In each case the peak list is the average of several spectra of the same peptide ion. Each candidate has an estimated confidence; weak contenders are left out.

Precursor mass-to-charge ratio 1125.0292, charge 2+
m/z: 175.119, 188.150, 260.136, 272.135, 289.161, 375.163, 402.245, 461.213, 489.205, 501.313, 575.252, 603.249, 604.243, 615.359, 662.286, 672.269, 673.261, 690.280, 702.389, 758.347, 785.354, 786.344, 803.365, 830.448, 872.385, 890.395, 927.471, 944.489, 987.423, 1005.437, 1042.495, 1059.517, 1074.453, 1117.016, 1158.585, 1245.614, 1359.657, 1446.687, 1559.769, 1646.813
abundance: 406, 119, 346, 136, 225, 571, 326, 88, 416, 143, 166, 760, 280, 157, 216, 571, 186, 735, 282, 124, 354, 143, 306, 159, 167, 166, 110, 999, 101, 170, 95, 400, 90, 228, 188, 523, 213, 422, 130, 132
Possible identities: {"(+144.10)-DDNNSLSNSVDNQSNVLNR": "99%"}
Modified residues: an iTRAQ 4-plex tag on the N-terminus | Formula: C85[13C]3H145N30[15N]O38 | Calculated mass: 2248.0438 Da
Assignments: y1 = 175.119 | b1 = 260.136 | y2-NH3 = 272.135 | y2 = 289.161 | b2 = 375.163 | y3 = 402.245 | a3 = 461.213 | b3 = 489.205 | y4 = 501.313 | a4 = 575.252 | b4 = 603.249 | b4 isotope = 604.243 | y5 = 615.359 | a5 = 662.286 | b5-H2O = 672.269 | b5-H2O isotope = 673.261 | b5 = 690.280 | y6 = 702.389 | b6-H2O = 785.354 | b6-NH3 = 786.344 | b6 = 803.365 | y7 = 830.448 | b7-H2O = 872.385 | b7 = 890.395 | y8-NH3 = 927.471 | y8 = 944.489 | y9-NH3 = 1042.495 | y9 = 1059.517 | b9-NH3 = 1074.453 | y10 = 1158.585 | y11 = 1245.614 | y12 = 1359.657 | y13 = 1446.687 | y14 = 1559.769 | y15 = 1646.813

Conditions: Sample source (organism): Plasmodium falciparum. Fragmented by HCD.